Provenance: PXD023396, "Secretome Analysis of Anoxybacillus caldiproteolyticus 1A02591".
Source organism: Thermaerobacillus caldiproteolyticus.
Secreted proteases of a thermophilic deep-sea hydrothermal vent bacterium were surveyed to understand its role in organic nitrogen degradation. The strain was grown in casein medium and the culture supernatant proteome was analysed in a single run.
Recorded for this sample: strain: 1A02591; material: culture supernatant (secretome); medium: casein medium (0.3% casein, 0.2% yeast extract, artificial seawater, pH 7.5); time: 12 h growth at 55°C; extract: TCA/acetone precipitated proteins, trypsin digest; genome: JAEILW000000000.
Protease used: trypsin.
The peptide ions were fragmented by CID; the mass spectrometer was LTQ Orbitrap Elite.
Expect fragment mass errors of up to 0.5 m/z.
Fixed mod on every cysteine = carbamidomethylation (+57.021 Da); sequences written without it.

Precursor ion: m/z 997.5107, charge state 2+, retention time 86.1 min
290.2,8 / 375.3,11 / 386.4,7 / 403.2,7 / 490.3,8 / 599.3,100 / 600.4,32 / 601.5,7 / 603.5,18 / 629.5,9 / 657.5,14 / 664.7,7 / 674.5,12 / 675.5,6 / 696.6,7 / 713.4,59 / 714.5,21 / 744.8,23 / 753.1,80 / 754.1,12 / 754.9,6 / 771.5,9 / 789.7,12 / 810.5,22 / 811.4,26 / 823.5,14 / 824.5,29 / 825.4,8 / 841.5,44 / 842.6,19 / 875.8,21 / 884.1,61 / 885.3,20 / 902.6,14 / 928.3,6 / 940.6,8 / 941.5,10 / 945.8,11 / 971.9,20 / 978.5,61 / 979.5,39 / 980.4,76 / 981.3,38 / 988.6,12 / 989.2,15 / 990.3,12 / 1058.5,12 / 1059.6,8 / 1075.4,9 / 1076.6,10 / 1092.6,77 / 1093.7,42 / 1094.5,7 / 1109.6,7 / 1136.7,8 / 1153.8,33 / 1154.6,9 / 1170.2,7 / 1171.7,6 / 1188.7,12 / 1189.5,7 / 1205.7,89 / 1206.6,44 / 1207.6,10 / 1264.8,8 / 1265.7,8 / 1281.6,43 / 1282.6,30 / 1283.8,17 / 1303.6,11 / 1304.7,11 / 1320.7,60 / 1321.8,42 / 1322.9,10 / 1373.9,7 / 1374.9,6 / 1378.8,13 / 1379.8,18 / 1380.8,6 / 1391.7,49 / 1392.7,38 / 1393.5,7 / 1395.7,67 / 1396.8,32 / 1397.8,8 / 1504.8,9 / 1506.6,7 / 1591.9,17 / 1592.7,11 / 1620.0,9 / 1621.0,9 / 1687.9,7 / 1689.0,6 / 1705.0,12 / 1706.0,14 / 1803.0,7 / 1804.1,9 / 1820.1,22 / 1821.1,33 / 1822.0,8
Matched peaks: [(290.2, "y2 +DR"), (403.2, "y3 +I"), (599.3, "y5 +PV"), (713.4, "y6 +N"), (841.5, "y7 +Q"), (978.5, "y8 +H"), (1092.6, "y9 +N"), (1205.7, "y10 +L"), (1320.7, "y11 +D"), (1391.7, "y12 +A"), (696.6, "y12++"), (1504.8, "y13 +L"), (753.1, "y13++"), (810.5, "y14++ +D"), (884.1, "y15++ +F"), (940.6, "y16++ +L"), (375.3, "b3 +NLF"), (490.3, "b4 +D"), (674.5, "b6 +LA"), (902.6, "b8 +DL"), (1281.6, "b11 +NHQ"), (1395.7, "b12 +N"), (1591.9, "b14 +PV"), (386.4, "y3-NH3"), (823.5, "y7-H2O"), (1188.7, "y10-NH3"), (1303.6, "y11-NH3"), (771.5, "b7-H2O"), (1687.9, "b15-NH3"), (1803.0, "b16-NH3"), (603.5, "b5 or y10++"), (988.6, "p-H2O++"), (600.4, "y5 M+1"), (675.5, "b6 M+1"), (714.5, "y6 M+1"), (842.6, "y7 M+1"), (979.5, "y8 M+1"), (1093.7, "y9 M+1"), (1189.5, "y10-NH3 M+1"), (1206.6, "y10 M+1"), (1282.6, "b11 M+1"), (1304.7, "y11-NH3 M+1"), (1321.8, "y11 M+1"), (1392.7, "y12 M+1"), (1396.8, "b12 M+1"), (1689.0, "b15-NH3 M+1"), (1804.1, "b16-NH3 M+1")]
Call: NLFDLADLNHQNPVIDR
Certainty: 99%
PTMs: none
Chemical formula: C87H136N26O28
Calculated mass: 1993.0017 Da
Share of listed intensity explained: 65%
Bonds covered: 14 of 16
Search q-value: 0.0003